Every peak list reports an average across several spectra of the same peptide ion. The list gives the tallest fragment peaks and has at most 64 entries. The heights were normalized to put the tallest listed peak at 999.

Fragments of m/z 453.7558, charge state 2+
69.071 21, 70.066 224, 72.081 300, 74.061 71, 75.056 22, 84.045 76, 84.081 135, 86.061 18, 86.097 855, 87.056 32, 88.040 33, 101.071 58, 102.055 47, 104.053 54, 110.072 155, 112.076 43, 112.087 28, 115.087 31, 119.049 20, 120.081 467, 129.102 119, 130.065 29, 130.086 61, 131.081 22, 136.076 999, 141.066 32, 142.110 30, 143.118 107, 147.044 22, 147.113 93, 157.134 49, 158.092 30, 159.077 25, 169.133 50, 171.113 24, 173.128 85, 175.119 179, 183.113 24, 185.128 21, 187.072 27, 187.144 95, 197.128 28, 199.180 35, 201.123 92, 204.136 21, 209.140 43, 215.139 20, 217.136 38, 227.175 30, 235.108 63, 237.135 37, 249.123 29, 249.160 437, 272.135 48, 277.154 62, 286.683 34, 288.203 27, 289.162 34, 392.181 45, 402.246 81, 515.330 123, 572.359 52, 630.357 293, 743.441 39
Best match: YLDIINR
Confidence in the match: confident
Modified residues: none
Formula: C41H67N11O12
Share of listed intensity explained: 52%
Order taken from the database: none
Peak labels: 175.119: y1; 289.162: y2; 402.246: y3; 515.330: y4; 630.357: y5; 743.441: y6; 277.154: b2; 392.181: b3; 158.092: y1-NH3; 272.135: y2-NH3; 249.160: a2; 199.180: internal II-CO; 227.175: internal II; 86.097: imm. L/I; 87.056: imm. N; 88.040: imm. D; 112.087: imm. R-NH3; 136.076: imm. Y

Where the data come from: organism=Escherichia coli. MS/MS fragmentation: HCD.